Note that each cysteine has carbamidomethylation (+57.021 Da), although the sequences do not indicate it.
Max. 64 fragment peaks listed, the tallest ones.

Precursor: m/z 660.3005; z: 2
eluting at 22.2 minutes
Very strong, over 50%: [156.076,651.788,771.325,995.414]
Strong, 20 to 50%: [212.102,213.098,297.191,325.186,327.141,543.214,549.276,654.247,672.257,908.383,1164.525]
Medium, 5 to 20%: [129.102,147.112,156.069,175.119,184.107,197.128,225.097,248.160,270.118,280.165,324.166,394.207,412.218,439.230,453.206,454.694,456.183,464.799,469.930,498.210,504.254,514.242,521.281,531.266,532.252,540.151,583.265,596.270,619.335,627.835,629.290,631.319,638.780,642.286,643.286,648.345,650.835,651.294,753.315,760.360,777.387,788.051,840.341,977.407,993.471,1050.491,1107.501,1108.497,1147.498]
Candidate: (+26.02)-QGISHVESEGGGH
Probability correct: 0.80
Observed mass: 1318.586 Da
Peak assignments: 156.076 y1, 213.098 y2, 270.118 y3, 327.141 y4, 456.183 y5, 543.214 y6, 672.257 y7, 771.325 y8, 908.383 y9, 454.694 y9++, 995.414 y10, 498.210 y10++, 1108.497 y11, 583.265 y12++, 212.102 b2, 325.186 b3, 412.218 b4, 549.276 b5, 648.345 b6, 777.387 b7, 1050.491 b10, 1107.501 b11, 1164.525 b12, 654.247 y7-H2O, 753.315 y8-H2O, 977.407 y10-H2O, 394.207 b4-H2O, 531.266 b5-H2O, 532.252 b5-NH3, 631.319 b6-NH3, 760.360 b7-NH3, 1147.498 b12-NH3, 184.107 a2, 297.191 a3, 521.281 a5, 651.294 p-H2O++, 651.788 p-NH3++, 225.097 internal SH, 324.166 internal SHV, 453.206 internal SHVE

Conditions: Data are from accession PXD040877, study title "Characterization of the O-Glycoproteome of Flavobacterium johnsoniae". The sample is from Flavobacterium johnsoniae UW101. Sample conditions: strain: UW101; extract: SDS-PAGE gel bands, trypsin digest. Digestion enzyme: trypsin. The instrument in this experiment was Orbitrap Fusion Lumos.